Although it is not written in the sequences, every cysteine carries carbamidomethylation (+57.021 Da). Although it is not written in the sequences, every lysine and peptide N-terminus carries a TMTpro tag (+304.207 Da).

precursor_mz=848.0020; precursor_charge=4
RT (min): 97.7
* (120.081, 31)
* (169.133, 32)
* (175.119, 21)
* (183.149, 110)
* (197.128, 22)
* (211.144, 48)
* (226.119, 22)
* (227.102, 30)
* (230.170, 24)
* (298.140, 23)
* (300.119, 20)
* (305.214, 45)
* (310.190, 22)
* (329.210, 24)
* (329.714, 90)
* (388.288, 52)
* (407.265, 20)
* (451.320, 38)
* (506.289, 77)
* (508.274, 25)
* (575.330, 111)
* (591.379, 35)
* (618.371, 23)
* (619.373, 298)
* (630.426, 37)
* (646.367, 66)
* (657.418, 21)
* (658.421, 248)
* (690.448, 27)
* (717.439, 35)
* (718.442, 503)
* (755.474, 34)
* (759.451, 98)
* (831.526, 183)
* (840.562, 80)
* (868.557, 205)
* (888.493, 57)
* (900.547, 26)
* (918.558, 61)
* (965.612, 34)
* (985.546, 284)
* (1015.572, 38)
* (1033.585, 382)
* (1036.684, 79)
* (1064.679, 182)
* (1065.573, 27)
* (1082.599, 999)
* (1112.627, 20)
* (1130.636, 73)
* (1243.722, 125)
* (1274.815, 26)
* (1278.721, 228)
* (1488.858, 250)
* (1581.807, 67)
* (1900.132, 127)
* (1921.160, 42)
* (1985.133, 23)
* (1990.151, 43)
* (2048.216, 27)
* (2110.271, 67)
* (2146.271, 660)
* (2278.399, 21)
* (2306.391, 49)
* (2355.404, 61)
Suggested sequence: SNLVISDPIPGAKPLPVPPELAPFVGR (near certain, 99%)
Chemical formula: C146[13C]14H260N34[15N]4O41
Calculated monoisotopic mass: 3387.9779 Da
Precursor mass error: +0.3 ppm
Matched intensity: 81%
Bonds covered: 18 of 26
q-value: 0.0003
From protein: BAR/IMD domain-containing adapter protein 2 (Baiap2, Q6GMN2)
Residues the ladder does not order: S1-N2, P10-A12, P14-L15, P16-V17, P23-G26
Peak identities:
- F immonium, 120.081
- internal-PV-CO, 169.133
- y1, 175.119
- internal-PI-CO, 183.149
- internal-PV, 197.128
- internal-PI, 211.144
- internal-PGA, 226.119
- internal-PE, 227.102
- internal-SDP, 300.119
- intact tag, 305.214
- internal-PLPV, 407.265
- b2, 506.289
- internal-PPELA, 508.274
- y5, 575.330
- a3, 591.379
- b3, 619.373
- y6, 646.367
- internal-PGAK, 658.421
- a4, 690.448
- b4, 718.442
- internal-PGAKP, 755.474
- y7, 759.451
- b5, 831.526
- internal-PIPGAK, 868.557
- y8, 888.493
- b6-H2O, 900.547
- b6, 918.558
- y9, 985.546
- b7-H2O, 1015.572
- b7, 1033.585
- y10-NH3, 1065.573
- y10, 1082.599
- b8-H2O, 1112.627
- b8, 1130.636
- b9, 1243.722
- y12, 1278.721
- y14, 1488.858
- y15, 1921.160
- y18, 2146.271

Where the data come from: Species sampled: Rattus norvegicus. The sample: material: hippocampus; time: young adult (8 weeks old at start); tmt mix: ethanol gavage and water gavage rats; fraction: 15. The digesting enzyme was trypsin. Analysis was carried out on Q Exactive HF.